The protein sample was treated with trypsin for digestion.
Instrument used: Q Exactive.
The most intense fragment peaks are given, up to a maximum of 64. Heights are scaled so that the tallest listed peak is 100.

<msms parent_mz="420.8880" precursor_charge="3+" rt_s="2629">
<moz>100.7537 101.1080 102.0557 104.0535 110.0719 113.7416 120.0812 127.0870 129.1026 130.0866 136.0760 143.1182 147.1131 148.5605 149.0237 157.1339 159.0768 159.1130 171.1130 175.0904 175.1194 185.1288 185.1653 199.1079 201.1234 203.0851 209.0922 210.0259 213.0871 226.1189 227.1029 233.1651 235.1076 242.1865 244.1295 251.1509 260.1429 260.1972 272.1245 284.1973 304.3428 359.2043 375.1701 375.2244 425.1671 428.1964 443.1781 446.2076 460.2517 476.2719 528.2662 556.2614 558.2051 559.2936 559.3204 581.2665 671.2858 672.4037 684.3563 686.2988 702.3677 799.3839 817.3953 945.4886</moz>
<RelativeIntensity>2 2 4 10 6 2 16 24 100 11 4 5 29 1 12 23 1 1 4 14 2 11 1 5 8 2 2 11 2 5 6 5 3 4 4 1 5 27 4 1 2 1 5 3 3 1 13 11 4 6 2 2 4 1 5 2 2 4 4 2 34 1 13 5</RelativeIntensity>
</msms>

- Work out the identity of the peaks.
  129.1026 y1-H2O, 702.3677 y6, 147.1131 y1, 260.1972 y2, 157.1339 a2, 443.1781 internal DPET, 817.3953 y7, 185.1288 b2, 130.0866 y1-NH3, 446.2076 internal AMKD, 104.0535 imm M, 476.2719 y4, 375.1701 internal MKD, 945.4886 y8, 242.1865 y2-H2O, 684.3563 y6-H2O, 102.0557 imm E, 375.2244 y3, 556.2614 internal PETDL, 101.1080 imm K, 559.2936 b5, 799.3839 y7-H2O

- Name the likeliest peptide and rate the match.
  IAMKDPETDLK (99%)

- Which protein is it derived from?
  Glyceraldehyde-3-phosphate dehydrogenase 1 (gapA, A0A1Q9D850, Symbiodinium microadriaticum), residues 427 to 437.